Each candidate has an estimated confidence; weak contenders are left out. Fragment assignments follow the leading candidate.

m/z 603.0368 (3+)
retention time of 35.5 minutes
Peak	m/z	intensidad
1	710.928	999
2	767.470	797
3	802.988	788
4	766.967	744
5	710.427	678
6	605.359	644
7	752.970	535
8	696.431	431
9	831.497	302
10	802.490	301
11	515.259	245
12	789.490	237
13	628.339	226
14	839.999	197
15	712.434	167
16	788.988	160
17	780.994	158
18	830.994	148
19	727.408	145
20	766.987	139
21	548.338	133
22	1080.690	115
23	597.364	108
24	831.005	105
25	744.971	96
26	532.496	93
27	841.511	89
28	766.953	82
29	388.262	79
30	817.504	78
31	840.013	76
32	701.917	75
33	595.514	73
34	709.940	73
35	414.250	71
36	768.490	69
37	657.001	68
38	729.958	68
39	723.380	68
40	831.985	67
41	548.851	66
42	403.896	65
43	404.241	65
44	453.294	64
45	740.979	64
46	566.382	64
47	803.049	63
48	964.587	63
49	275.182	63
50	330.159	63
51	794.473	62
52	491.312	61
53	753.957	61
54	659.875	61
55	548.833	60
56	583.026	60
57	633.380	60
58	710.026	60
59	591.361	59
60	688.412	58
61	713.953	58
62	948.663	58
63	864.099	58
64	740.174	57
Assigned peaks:
  388.262 y4
  491.312 y9^2
  515.259 b5
  548.338 b10^2
  597.364 precursor-17^3
  605.359 b11^2
  628.339 b6
  701.917 b13-17^2
  710.427 b13^2
  710.928 b13^2 13C
  712.434 y7
  727.408 b7
  766.967 b14^2
  767.470 b14^2 13C
  788.988 y15-17^2
  789.490 y15-17^2 13C
  802.490 b15^2
  830.994 b16^2
  964.587 y9-17
  1080.690 y10
Best candidate: RGDSVIVVLRNPLIAGK
Probability correct: 99%
Mods: none; Formula: C80H143N25O22; Bonds covered: 10 of 16; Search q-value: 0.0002

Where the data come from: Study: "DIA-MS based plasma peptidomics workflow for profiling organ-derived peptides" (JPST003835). The sample was sourced from Mus musculus. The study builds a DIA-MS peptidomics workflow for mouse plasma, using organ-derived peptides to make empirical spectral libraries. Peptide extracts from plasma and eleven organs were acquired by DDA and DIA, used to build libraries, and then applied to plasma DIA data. Sample details: material: liver; extract: endogenous peptide extract. There was no protease digestion in this experiment. Instrument: timsTOF HT.